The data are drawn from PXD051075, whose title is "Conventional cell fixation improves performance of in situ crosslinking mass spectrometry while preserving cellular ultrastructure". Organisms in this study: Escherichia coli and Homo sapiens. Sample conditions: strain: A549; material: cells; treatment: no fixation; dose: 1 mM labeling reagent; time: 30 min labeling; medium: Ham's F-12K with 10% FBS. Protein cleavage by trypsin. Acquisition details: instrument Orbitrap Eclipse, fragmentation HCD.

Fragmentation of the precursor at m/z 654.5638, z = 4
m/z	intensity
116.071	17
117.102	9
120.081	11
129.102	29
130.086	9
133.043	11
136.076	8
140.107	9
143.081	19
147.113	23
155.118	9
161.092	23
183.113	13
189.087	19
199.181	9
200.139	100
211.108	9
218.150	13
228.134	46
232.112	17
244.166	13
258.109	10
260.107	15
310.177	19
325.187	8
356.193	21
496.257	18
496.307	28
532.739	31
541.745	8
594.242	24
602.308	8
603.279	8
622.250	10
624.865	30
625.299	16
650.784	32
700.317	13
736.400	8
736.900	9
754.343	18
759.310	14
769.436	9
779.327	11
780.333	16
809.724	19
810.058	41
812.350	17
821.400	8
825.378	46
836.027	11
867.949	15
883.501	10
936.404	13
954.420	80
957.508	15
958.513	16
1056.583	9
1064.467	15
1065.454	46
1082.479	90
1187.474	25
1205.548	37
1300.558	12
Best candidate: STPRPK(prop)FSVC(cam)VLGDQQHC(cam)DEAK - uncertain
Fragment matches: 200.139 y2-H2O, 810.058 y20 3+ iso1, 650.784 y11 2+, 129.102 y1-H2O, 1187.474 y10, 594.242 y10 2+, 161.092 a2, 147.113 y1, 809.724 y20 3+, 189.087 b2, 958.513 b8 iso1, 780.333 y13 2+, 957.508 b8, 759.310 y6, 700.317 y12 2+, 218.150 y2, 1300.558 y11, 120.081 imm(F), 133.043 imm(C(cam)), 622.250 y5, 130.086 y1-NH3, 1056.583 b9, 769.436 internal PRPK(prop)FS